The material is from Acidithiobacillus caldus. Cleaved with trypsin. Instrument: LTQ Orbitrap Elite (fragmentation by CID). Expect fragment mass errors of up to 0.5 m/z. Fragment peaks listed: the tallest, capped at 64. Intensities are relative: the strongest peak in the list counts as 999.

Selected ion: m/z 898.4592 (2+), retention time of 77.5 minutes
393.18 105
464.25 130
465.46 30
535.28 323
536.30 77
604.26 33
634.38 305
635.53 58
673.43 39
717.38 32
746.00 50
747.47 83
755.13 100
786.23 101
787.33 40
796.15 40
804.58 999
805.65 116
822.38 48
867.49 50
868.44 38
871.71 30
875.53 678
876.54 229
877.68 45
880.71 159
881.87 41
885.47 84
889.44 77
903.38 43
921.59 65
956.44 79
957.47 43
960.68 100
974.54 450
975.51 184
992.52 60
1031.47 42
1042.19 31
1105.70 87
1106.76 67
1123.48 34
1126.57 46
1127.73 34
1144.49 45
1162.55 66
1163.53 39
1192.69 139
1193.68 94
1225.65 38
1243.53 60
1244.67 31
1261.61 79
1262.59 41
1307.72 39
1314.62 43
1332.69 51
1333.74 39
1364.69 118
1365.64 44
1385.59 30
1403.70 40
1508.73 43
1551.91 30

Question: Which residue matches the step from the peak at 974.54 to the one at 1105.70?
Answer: It works out to 131.16, which fits methionine (M) (residue mass 131.04).

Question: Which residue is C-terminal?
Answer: That is arginine (R).

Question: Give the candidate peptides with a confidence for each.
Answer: STVGSGDSMVAGLVAAFAR - 99%

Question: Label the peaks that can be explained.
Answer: 393.18 -> y3, 464.25 -> y4, 535.28 -> y5, 634.38 -> y6, 747.47 -> y7, 875.53 -> y9, 974.54 -> y10, 1105.70 -> y11, 1192.69 -> y12, 1307.72 -> y13, 1364.69 -> y14, 1508.73 -> y16, 755.13 -> y16++, 604.26 -> b7, 822.38 -> b9, 992.52 -> b11, 1162.55 -> b13, 1261.61 -> b14, 1332.69 -> b15, 1403.70 -> b16, 673.43 -> b8-H2O, 903.38 -> b10-H2O, 1031.47 -> b12-H2O, 1144.49 -> b13-H2O, 1243.53 -> b14-H2O, 1314.62 -> b15-H2O, 1385.59 -> b16-H2O, 804.58 -> y8 or y17++, 889.44 -> precursor-H2O++, 536.30 -> y5 M+1, 635.53 -> y6 M+1, 876.54 -> y9 M+1, 975.51 -> y10 M+1, 1106.76 -> y11 M+1, 1163.53 -> b13 M+1, 1193.68 -> y12 M+1, 1244.67 -> b14-H2O M+1, 1262.59 -> b14 M+1, 1333.74 -> b15 M+1, 1365.64 -> y14 M+1

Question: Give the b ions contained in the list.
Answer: b7, b9, b11, b13, b14, b15 and b16.

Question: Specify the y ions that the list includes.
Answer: y3, y4, y5, y6, y7, y9, y10, y11, y12, y13, y14 and y16.

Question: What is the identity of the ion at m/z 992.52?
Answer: m/z 992.52 is labelled b11, which refers to the first 11 residues (STVGSGDSMVA), charge 1+.

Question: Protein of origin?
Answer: Phosphofructokinase (BAE30_14310, A0A1E7YS94), residues 258 to 276 (other genes whose proteins hold it: 1).